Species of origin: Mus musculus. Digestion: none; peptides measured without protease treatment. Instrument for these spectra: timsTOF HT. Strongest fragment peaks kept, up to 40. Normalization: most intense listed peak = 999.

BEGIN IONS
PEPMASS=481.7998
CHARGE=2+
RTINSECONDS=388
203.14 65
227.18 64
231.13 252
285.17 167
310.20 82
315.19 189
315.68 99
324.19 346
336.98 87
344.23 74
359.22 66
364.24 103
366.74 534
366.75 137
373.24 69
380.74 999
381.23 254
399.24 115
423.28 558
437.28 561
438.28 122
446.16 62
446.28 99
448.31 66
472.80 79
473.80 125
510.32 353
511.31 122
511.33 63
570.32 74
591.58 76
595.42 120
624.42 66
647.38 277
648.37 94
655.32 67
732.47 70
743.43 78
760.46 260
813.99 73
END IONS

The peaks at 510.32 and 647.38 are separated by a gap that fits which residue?
The spacing comes out at 137.06. That corresponds to histidine (H), residue mass 137.06.

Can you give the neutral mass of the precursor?
(m/z − 1.00728) × 2 = 961.585 Da.

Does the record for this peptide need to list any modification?
Negative.

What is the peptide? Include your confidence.
RQPKHLLA
Estimated probability: 99%

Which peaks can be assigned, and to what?
203.14: y2
227.18: internal LL
285.17: b2
315.19: b5-H2O^2
315.68: b5-NH3^2
324.19: b5^2
364.24: internal HLL
380.74: b6^2
437.28: b7^2
472.80: prec-H2O^2
510.32: b4
647.38: b5
743.43: b6-NH3
760.46: b6